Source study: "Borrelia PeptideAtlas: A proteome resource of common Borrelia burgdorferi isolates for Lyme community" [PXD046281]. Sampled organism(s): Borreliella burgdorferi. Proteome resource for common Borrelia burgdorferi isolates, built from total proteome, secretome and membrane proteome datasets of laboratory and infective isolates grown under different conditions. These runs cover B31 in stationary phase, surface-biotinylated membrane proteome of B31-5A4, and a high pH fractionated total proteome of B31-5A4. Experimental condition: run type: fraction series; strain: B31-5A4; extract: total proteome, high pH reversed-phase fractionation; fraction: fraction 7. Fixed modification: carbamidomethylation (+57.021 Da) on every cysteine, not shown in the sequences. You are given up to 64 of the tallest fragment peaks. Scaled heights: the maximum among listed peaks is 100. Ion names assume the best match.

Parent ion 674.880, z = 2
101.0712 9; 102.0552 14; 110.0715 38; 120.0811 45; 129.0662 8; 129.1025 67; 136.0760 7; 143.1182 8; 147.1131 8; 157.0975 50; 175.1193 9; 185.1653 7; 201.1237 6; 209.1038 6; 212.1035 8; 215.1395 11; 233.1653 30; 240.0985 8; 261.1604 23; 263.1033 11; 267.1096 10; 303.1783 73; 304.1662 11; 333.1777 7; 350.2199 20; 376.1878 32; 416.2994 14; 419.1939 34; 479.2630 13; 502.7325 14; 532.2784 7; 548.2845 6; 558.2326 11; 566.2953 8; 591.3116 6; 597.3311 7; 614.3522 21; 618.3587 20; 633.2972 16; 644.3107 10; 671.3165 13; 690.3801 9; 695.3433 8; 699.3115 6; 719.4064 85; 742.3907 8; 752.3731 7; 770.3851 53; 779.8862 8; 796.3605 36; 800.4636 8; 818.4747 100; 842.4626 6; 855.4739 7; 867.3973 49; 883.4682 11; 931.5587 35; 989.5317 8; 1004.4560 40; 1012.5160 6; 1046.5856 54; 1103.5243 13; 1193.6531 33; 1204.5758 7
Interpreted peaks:
- imm(F), 120.08
- y1-H2O, 129.10
- y1, 147.11
- internal FDI, 376.19
- y3, 416.30
- y10^2, 597.33
- y5, 618.36
- y6, 719.41
- y7-H2O, 800.46
- y7, 818.47
- y8, 931.56
- y9, 1046.59
- y10, 1193.65
Best hit: [Acetyl]-IFDIVTSDRLK (0.99)
Theoretical neutral mass: 1347.7398 Da
Intensity explained: 38%